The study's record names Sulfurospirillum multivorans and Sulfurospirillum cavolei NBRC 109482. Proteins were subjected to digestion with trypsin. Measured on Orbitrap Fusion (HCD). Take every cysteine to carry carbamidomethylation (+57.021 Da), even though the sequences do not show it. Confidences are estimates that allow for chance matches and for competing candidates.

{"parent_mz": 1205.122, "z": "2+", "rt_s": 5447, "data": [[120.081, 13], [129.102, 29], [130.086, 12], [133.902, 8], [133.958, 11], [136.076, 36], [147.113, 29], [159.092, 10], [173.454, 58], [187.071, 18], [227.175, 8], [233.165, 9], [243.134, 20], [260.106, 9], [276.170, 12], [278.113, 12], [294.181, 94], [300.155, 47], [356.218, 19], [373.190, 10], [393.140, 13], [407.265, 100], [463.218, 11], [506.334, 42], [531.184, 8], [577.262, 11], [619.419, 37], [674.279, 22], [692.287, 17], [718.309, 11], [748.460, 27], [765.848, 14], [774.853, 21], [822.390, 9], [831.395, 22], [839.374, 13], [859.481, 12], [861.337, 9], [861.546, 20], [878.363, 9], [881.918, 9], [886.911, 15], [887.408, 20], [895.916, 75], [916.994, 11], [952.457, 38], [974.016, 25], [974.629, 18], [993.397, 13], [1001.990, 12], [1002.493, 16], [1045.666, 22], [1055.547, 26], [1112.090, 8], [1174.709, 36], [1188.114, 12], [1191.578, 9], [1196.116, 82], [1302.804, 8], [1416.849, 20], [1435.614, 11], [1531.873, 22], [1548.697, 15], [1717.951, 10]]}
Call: EGLYNDWDNKEALLELVLFK (95%)
Mods: none
Calculated monoisotopic mass: 2408.2264 Da
Protein: Chaperone protein HtpG (htpG, A0AA86AMI3)
Residues: 385-404
Marked peaks:
mz,ion
120.081,immonium F
129.102,y1-H2O
130.086,y1-NH3
136.076,immonium Y
147.113,y1
159.092,immonium W
187.071,b2
227.175,internal LL
243.134,internal LE
276.170,y2-H2O
278.113,internal YN
294.181,y2
300.155,b3
356.218,internal LLE
393.140,internal YND
407.265,y3
463.218,b4
506.334,y4
531.184,internal NDWD
577.262,b5
619.419,y5
674.279,b6-H2O
692.287,b6
718.309,b12++
748.460,y6
765.848,b13-H2O++
774.853,b13++
822.390,b14-H2O++
831.395,b14++
859.481,y14++
861.337,b7-NH3
861.546,y7
878.363,b7
886.911,b15-H2O++
887.408,b15-NH3++
895.916,b15++
916.994,y15++
952.457,b16++
974.016,y16++
974.629,y8
993.397,b8
1001.990,b17++
1002.493,b17++ isotope
1045.666,y9
1055.547,y17++
1112.090,y18++
1174.709,y10
1196.116,parent-H2O++
1302.804,y11
1416.849,y12
1435.614,b12
1531.873,y13
1548.697,b13
1717.951,y14